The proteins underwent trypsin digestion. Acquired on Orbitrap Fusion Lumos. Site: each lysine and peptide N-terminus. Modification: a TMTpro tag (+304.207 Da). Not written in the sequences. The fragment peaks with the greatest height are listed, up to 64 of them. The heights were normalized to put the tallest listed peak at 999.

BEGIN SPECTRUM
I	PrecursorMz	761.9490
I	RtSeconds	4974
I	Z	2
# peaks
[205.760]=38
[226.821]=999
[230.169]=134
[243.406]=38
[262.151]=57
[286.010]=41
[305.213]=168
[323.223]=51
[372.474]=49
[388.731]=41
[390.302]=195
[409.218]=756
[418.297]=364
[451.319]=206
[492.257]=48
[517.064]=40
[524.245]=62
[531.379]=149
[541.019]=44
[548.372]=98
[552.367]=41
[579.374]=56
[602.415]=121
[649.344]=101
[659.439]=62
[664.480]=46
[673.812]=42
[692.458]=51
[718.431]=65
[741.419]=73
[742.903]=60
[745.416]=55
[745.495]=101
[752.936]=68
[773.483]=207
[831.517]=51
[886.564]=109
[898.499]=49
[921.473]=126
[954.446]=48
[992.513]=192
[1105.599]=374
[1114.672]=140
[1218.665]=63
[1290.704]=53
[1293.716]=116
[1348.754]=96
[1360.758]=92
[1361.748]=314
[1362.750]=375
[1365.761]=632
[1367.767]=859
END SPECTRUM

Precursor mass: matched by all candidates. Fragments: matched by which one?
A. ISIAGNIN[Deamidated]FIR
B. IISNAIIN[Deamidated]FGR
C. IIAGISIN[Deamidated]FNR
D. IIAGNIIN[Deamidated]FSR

Candidate D: IIAGNIIN[Deamidated]FSR. Totals of matched b and y ions: 3 for A, 5 for B, 8 for C and 13 for D.

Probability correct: 99%
Identified fragments: {"262.151": "y2+", "305.213": "whole tag", "390.302": "a1+", "409.218": "y3+", "418.297": "b1+", "524.245": "y4+", "531.379": "b2+", "602.415": "b3+", "659.439": "b4+", "752.936": "precursor-H2O++", "773.483": "b5+", "886.564": "b6+", "921.473": "y8+", "992.513": "y9+", "1105.599": "y10+", "1114.672": "b8+"}